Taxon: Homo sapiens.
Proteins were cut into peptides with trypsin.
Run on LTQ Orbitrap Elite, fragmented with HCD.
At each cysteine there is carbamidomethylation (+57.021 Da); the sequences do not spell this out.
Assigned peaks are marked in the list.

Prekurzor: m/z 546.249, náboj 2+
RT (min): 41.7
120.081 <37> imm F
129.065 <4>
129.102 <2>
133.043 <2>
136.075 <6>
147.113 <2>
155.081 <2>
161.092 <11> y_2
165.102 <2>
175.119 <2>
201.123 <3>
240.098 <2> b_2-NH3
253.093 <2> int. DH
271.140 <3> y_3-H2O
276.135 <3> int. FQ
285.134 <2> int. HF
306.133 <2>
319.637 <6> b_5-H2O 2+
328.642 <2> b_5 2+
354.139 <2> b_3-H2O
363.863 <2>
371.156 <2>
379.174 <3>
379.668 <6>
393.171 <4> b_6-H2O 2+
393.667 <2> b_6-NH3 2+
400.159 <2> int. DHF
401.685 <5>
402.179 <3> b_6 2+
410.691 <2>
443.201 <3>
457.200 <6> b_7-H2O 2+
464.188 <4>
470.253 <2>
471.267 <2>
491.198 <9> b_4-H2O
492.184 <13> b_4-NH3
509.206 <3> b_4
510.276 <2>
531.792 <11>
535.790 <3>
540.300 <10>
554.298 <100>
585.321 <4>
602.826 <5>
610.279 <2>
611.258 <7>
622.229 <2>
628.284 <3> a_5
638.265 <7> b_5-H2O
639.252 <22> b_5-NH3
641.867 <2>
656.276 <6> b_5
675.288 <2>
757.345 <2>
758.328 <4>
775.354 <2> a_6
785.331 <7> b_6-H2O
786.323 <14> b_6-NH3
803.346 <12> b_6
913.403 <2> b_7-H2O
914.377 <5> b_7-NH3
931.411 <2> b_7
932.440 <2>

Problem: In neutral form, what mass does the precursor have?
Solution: Multiplying (m/z − 1.00728) by 2 gives a neutral mass of 1090.483 Da.

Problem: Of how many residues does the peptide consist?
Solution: Residues: 9.

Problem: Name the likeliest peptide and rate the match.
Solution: {"QQDHFFQAA": "confident, 98%"}

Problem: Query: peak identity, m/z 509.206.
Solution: At m/z 509.206: b_4, corresponding to the first 4 residues (QQDH), charge 1+.

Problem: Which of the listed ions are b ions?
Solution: b4, b5, b6 and b7.

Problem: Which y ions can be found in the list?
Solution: y2.

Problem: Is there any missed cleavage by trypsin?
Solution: No, none.